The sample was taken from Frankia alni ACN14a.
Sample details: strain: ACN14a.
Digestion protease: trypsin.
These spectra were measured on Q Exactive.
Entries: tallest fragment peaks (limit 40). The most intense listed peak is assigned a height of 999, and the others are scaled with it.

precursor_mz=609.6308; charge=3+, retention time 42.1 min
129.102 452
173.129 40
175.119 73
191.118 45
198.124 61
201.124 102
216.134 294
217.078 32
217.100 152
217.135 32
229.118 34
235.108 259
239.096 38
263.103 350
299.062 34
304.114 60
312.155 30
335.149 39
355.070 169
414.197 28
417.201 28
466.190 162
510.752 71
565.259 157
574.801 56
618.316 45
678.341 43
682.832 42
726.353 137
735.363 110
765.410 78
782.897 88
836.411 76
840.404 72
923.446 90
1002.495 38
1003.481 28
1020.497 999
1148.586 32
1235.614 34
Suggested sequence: FDLSESKPSTGLVMC[Carbamidomethyl]R
Reliability: 0.99
Mods: carbamidomethylation on C15 | Chemical formula: C77H127N21O26S2 | Monoisotopic mass: 1825.8703 Da | Mass error: +0.2 ppm | Intensity explained: 76% | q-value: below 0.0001 | Species: Frankia alni | Neutral mass: 1825.871 Da
Annotation: y1 +R 175.119 | y2 +C[Carbamidomethyl] 335.149 | y3 +M 466.190 | y4 +V 565.259 | y5 +L 678.341 | y6 +G 735.363 | y7 +T 836.411 | y8 +S 923.446 | y9 +P 1020.497 | y9++ 510.752 | y10 +K 1148.586 | y10++ 574.801 | y11 +S 1235.614 | y11++ 618.316 | y12++ +E 682.832 | y13++ +S 726.353 | y14++ +L 782.897 | y15++ +D 840.404 | b2 +FD 263.103 | y9-H2O 1002.495 | a2 235.108 | internal LS-CO 173.129 | internal SK-H2O 198.124 | internal LS 201.124 | internal SK 216.134 | internal DL 229.118 | internal SES 304.114 | internal LSES 417.201